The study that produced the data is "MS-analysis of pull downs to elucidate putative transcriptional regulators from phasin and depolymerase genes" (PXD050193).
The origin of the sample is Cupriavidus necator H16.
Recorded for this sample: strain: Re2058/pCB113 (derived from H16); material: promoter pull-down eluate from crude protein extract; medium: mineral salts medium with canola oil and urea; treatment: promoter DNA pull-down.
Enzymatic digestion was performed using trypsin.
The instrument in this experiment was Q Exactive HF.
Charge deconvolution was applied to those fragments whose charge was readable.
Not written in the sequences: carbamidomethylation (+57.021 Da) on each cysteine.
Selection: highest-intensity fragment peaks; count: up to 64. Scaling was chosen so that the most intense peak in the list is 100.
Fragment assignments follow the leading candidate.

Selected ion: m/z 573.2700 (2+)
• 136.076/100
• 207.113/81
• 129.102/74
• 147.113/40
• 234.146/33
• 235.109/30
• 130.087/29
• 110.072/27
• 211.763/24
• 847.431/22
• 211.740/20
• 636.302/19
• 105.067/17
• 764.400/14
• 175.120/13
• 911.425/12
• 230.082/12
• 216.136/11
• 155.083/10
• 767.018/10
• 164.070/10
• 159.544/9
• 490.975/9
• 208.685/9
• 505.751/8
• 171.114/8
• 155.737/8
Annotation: y1 147.113 | y2 234.146 | y5 636.302 | y6 764.400 | y7 911.425 | b2 235.109 | y1-H2O 129.102 | y1-NH3 130.087 | y2-H2O 216.136 | y7-CH4SO 847.431 | a2 207.113 | imm. Y 136.076
Best candidate: AYM[+15.9949]KECLSK
Probability correct: 99%
Other possibilities: none found
Formula: C48H80N12O16S2
Theoretical neutral mass: 1144.5257 Da
Matched intensity: 71%
Bonds covered: 5 of 8
From protein: Hypothetical membrane associated protein (H16_A0382, Q0KEN9)
Organism: Cupriavidus necator
Precursor neutral mass: 1144.525 Da